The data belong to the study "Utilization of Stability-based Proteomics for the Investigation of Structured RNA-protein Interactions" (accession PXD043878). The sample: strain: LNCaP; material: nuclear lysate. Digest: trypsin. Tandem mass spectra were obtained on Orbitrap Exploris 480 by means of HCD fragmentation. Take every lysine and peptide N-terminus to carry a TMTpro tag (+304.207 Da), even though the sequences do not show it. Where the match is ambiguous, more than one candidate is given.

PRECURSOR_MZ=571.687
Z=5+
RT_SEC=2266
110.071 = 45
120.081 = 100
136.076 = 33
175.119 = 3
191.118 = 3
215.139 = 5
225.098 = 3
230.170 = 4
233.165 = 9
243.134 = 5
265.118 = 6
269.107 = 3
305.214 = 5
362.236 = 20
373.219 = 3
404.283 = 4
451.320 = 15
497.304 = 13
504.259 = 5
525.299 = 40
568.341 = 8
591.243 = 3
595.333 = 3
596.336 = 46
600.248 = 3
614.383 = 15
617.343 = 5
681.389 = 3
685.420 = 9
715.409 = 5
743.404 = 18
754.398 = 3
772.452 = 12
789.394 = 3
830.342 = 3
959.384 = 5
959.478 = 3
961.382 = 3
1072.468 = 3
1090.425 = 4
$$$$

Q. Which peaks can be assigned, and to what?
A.
- 451.320: y1 +K
- 614.383: y2 +Y
- 685.420: y3 +A
- 772.452: y4 +S
- 789.394: y10++
- 362.236: b1 +G
- 525.299: b2 +Y
- 596.336: b3 +A
- 743.404: b4 +F
- 497.304: a2
- 568.341: a3
- 715.409: a4
- 215.139: internal-IE-CO
- 225.098: internal-HS
- 243.134: internal-IE
- 269.107: internal-MH
- 110.071: immonium H
- 120.081: immonium F
- 136.076: immonium Y
- 305.214: tag ion

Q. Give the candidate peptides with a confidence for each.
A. GYAFIEYEHERDMHSAYK (99%)

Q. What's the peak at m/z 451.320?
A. m/z: 451.320 | Ion: y1 | Description: the last residue (K), charge 1+